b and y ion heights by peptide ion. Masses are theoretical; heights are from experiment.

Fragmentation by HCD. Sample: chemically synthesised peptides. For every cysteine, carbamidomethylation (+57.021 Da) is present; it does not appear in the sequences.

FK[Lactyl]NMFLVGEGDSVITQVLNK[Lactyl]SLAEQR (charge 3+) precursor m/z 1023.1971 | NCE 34
175.119 68 y(1)
303.178 79 y(2)
348.192 44 b(2)
432.220 57 y(3)
452.248 28 y(7)^2+
462.235 57 b(3)
503.257 70 y(4)
593.275 25 b(4)
616.341 28 y(5)
703.373 98 y(6)
740.344 16 b(5)
853.428 23 b(6)
903.489 55 y(7)
952.496 21 b(7)
1017.532 100 y(8)
1130.616 95 y(9)
1229.685 28 y(10)
1357.743 33 y(11)
1458.791 56 y(12)

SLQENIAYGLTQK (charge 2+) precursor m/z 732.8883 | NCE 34
147.113 16 y(1)
201.123 31 b(2)
275.171 17 y(2)
329.182 30 b(3)
376.219 41 y(3)
458.225 9 b(4)
489.303 8 y(4)
546.325 57 y(5)
572.267 6 b(5)
685.352 7 b(6)
709.388 59 y(6)
756.389 3 b(7)
780.425 100 y(7)
893.509 22 y(8)
1007.552 35 y(9)
1136.595 36 y(10)
1264.653 12 y(11)

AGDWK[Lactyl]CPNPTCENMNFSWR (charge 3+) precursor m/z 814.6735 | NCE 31
129.066 47 b(2)
175.119 63 y(1)
244.093 27 b(3)
361.198 34 y(2)
430.172 36 b(4)
448.230 79 y(3)
595.299 58 y(4)
630.288 75 b(5)
680.276 5 b(11)^2+
709.342 100 y(5)
840.382 78 y(6)
954.425 81 y(7)
1001.415 13 b(8)
1041.411 24 b(17)^2+
1083.468 58 y(8)
1359.546 25 b(11)
1733.672 2 b(14)

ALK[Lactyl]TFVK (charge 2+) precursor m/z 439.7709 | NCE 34
147.113 50 y(1)
185.128 20 b(2)
246.181 32 y(2)
347.710 5 y(5)^2+
385.245 11 b(3)
393.250 32 y(3)
404.252 11 y(6)^2+
486.292 3 b(4)
494.297 55 y(4)
633.361 6 b(5)
694.413 100 y(5)
807.497 16 y(6)